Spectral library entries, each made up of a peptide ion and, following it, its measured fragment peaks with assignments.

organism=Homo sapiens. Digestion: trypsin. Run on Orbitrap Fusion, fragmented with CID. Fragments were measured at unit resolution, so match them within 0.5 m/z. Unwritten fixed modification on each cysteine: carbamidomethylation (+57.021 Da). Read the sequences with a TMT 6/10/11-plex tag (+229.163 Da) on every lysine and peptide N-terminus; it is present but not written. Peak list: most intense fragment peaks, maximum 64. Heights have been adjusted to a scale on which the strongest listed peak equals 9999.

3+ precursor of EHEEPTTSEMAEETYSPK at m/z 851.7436
picco 376.35 int. 1511 y(1)
picco 473.37 int. 4309 y(2)
picco 474.29 int. 720 y(2) 13C
picco 560.39 int. 3405 y(3)
picco 561.55 int. 633 y(3) 13C
picco 624.60 int. 318
picco 626.37 int. 606
picco 635.61 int. 1438 b(9)++
picco 700.98 int. 1644 b(10)++
picco 705.49 int. 363 y(4)-H2O
picco 723.42 int. 3054 y(4)
picco 724.62 int. 496
picco 736.07 int. 1070
picco 736.76 int. 1191 b(11)++
picco 744.25 int. 288
picco 754.34 int. 965 b(4)
picco 770.68 int. 810
picco 784.91 int. 315
picco 786.33 int. 455
picco 789.68 int. 696
picco 800.97 int. 3825 b(12)++
picco 806.38 int. 411
picco 807.94 int. 666
picco 810.74 int. 380
picco 811.69 int. 486
picco 812.67 int. 287
picco 814.17 int. 524
picco 815.75 int. 448
picco 816.71 int. 815
picco 818.45 int. 586
picco 819.92 int. 7529
picco 824.34 int. 2021 y(5)
picco 825.48 int. 853 y(5) 13C
picco 827.13 int. 309
picco 827.89 int. 332
picco 828.86 int. 474
picco 830.36 int. 3337
picco 832.24 int. 318
picco 833.69 int. 1529
picco 836.21 int. 403
picco 837.26 int. 309
picco 839.76 int. 619
picco 840.78 int. 345
picco 842.75 int. 792
picco 865.48 int. 2452 b(13)++
picco 902.16 int. 456
picco 906.91 int. 4282 b(14)-H2O++
picco 916.03 int. 4440 b(14)++
picco 935.33 int. 392
picco 953.17 int. 793
picco 954.25 int. 360
picco 974.15 int. 345
picco 975.08 int. 516
picco 983.69 int. 473
picco 988.06 int. 2605
picco 988.76 int. 3054
picco 997.49 int. 3183 b(15)++
picco 1017.36 int. 319
picco 1026.69 int. 351
picco 1031.80 int. 4665
picco 1032.84 int. 585
picco 1040.92 int. 9999 b(16)++
picco 1082.13 int. 438
picco 1083.08 int. 314
How sure: 99%

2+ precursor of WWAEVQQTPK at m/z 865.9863
picco 376.31 int. 2705 y(1)
picco 416.28 int. 2408 b(1)
picco 446.40 int. 1213
picco 473.34 int. 7592 y(2)
picco 571.35 int. 1116
picco 574.45 int. 2253 y(3)
picco 602.29 int. 2237 b(2)
picco 672.24 int. 1178
picco 673.30 int. 1676 b(3)
picco 685.51 int. 1207
picco 694.75 int. 1140
picco 702.39 int. 2164 y(4)
picco 736.98 int. 1248
picco 739.83 int. 1034
picco 751.52 int. 2040
picco 787.45 int. 999
picco 800.29 int. 1333
picco 802.24 int. 5478 b(4)
picco 803.37 int. 1106 b(4) 13C
picco 812.30 int. 2301
picco 813.46 int. 1878
picco 825.07 int. 1848
picco 828.21 int. 983
picco 830.46 int. 7011 y(5)
picco 832.08 int. 1139
picco 833.78 int. 1738
picco 834.85 int. 1415
picco 835.85 int. 1937
picco 838.14 int. 1452
picco 839.50 int. 1179
picco 840.77 int. 2276
picco 844.32 int. 9999
picco 848.02 int. 4270
picco 849.94 int. 1662
picco 851.38 int. 2690
picco 853.74 int. 1467
picco 854.67 int. 1207
picco 856.99 int. 5390 prec-H2O++
picco 901.66 int. 5458 b(5)
picco 917.93 int. 1194
picco 924.40 int. 1277
picco 929.26 int. 2842
picco 930.33 int. 1083
picco 995.80 int. 1817
picco 1029.30 int. 3200 b(6)
picco 1031.29 int. 1073
picco 1046.57 int. 1037
picco 1058.24 int. 1875
picco 1059.22 int. 1911
picco 1129.29 int. 2649
picco 1157.27 int. 2917
picco 1160.25 int. 1352
picco 1214.30 int. 1245
picco 1258.35 int. 4575 b(8)
picco 1259.31 int. 1143 b(8) 13C
picco 1285.40 int. 1197
picco 1289.43 int. 1133
picco 1315.51 int. 2859 y(9)
picco 1501.78 int. 1296
picco 1572.87 int. 1499
picco 1573.84 int. 2247
picco 1574.89 int. 1509
picco 1575.88 int. 1257
picco 1576.93 int. 1438
How sure: 99%